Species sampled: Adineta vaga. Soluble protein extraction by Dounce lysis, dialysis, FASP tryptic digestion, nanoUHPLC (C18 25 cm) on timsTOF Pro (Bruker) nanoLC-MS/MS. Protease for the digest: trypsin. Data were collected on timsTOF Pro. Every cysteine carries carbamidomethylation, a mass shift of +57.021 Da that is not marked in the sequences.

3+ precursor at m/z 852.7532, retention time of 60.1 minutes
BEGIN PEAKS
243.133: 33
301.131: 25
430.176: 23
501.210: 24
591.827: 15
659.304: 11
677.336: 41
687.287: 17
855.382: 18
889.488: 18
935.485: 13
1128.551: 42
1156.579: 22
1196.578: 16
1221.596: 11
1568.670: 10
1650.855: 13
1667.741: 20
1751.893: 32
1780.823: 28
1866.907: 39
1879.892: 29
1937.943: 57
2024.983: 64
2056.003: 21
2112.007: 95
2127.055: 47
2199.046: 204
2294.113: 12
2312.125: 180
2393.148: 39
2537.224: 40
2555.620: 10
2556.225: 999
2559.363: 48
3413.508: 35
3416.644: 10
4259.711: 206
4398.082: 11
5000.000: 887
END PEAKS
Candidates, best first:
1. YHEAWQQLCSAHGVLVPGGFGSR (prob. 0.60)
2. YHEAWQQLCSAHGVIVPGGFGSR (prob. 0.30)
I/L variants: identical fragment masses.
Neutral mass: 2555.238 Da
Annotation for the leading candidate: y7 (677.336) | y9 (889.488) | y12^2+ (591.827) | y19 (2056.003) | y20 (2127.055) | y21^2+ (1128.551) | y22 (2393.148) | b2 (301.131) | b3 (430.176) | b4 (501.210) | b5 (687.287) | b13 (1568.670) | b14 (1667.741) | b15 (1780.823) | b16 (1879.892) | parent (2556.225)